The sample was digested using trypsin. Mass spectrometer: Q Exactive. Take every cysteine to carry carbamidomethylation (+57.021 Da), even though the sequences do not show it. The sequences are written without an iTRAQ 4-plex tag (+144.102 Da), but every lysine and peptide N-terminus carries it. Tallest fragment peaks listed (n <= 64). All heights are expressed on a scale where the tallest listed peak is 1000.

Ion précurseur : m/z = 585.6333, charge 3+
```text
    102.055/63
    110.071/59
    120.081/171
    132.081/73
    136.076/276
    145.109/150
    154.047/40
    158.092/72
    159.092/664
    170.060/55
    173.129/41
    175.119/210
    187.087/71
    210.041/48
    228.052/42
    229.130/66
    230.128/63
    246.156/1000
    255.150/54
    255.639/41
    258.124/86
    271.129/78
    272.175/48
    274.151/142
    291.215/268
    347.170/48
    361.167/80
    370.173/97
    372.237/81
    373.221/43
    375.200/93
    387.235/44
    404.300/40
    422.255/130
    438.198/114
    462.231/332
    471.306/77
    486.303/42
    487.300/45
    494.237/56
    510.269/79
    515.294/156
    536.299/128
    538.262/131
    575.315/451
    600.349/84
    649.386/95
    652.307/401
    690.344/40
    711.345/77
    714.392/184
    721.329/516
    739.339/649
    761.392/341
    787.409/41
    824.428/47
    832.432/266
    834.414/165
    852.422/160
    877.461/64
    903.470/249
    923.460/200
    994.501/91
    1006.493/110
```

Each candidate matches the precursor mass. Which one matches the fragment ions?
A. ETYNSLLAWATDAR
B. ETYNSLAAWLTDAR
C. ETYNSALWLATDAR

B; ETYNSLAAWLTDAR.

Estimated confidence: 99%
Annotation: {"175.119": "y1", "246.156": "y2", "462.231": "y4", "575.315": "y5", "761.392": "y6", "832.432": "y7", "903.470": "y8", "274.151": "b1", "375.200": "b2", "538.262": "b3", "652.307": "b4", "739.339": "b5", "852.422": "b6", "923.460": "b7", "994.501": "b8", "158.092": "y1-NH3", "229.130": "y2-NH3", "721.329": "b5-H2O", "834.414": "b6-H2O", "510.269": "a3", "711.345": "a5", "824.428": "a6", "230.128": "int. AW-CO", "258.124": "int. AW", "102.055": "imm E", "136.076": "imm Y", "159.092": "imm W", "145.109": "cleaved tag"}